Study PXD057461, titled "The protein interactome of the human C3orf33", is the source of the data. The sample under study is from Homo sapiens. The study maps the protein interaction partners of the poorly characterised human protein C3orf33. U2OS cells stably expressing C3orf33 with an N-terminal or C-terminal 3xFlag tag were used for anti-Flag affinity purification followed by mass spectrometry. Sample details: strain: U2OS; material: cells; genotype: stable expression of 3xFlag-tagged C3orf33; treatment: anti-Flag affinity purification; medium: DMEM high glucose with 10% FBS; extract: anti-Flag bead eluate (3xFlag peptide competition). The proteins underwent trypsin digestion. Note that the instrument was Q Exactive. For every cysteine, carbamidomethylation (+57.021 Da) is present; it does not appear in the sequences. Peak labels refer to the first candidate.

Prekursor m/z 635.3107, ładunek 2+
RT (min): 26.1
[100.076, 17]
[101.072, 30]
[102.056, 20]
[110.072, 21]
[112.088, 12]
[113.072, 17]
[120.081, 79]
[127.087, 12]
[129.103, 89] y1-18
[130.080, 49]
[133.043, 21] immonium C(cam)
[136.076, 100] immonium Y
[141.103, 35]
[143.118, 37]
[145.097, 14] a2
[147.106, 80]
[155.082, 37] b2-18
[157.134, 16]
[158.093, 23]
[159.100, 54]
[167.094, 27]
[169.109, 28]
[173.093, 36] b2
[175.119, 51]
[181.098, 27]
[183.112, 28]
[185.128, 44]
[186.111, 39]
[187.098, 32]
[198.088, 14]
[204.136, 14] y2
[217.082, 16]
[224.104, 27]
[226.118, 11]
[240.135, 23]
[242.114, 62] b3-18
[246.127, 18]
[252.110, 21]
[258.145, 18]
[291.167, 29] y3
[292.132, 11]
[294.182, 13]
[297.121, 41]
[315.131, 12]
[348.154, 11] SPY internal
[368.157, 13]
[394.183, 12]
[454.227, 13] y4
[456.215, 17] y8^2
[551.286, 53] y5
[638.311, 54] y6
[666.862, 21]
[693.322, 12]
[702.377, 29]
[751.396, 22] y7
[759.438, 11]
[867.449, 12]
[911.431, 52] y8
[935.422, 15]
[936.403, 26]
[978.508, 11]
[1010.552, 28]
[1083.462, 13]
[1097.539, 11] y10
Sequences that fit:
1. ATSVCISPYSGK: 99%
Modified residues: only the fixed ones; Elemental formula: C54H88N14O19S; Precursor mass error: -0.2 ppm; Matched intensity: 35%; Bond coverage: 8 of 11; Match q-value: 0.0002; From protein: Very large A-kinase anchor protein (CRYBG3, Q68DQ2); Neutral mass: 1268.607 Da